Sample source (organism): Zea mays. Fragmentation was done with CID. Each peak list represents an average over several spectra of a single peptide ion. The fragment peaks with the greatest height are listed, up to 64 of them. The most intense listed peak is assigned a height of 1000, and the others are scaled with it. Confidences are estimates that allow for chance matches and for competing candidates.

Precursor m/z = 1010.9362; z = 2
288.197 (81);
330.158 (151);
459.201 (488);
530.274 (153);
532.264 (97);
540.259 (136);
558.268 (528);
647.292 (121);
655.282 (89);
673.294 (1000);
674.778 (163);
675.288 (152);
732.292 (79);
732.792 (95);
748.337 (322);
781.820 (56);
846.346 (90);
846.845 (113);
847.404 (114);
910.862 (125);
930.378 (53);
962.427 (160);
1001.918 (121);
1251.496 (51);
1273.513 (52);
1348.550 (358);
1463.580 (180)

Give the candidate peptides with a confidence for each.
  SLEEVDPC[+57.0215]EDVTDEDIR 99%

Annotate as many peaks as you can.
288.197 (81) [y2];
330.158 (151) [b3];
459.201 (488) [b4];
530.274 (153) [a5];
532.264 (97) [y4];
540.259 (136) [b5-H2O];
558.268 (528) [b5];
647.292 (121) [y5];
655.282 (89) [b6-H2O];
673.294 (1000) [b6];
674.778 (163) [y11++];
675.288 (152) [y11++ iso1];
732.292 (79) [y12++];
732.792 (95) [y12++ iso1];
748.337 (322) [y6];
781.820 (56) [y13++];
846.346 (90) [y14++];
846.845 (113) [y14++ iso1];
847.404 (114) [y7];
910.862 (125) [y15++];
930.378 (53) [b8];
962.427 (160) [y8];
1001.918 (121) [precursor-H2O++];
1251.496 (51) [y10];
1273.513 (52) [b11];
1348.550 (358) [y11];
1463.580 (180) [y12]

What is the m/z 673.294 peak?
The peak at m/z 673.294 is assigned to b6, which represents the first 6 residues (SLEEVD), charge 1+.

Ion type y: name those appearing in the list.
y2, y4, y5, y6, y7, y8, y10, y11, y12, y13, y14 and y15.

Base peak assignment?
m/z 673.294 represents b6, namely the first 6 residues (SLEEVD), charge 1+.

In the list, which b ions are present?
b3, b4, b5, b6, b8 and b11.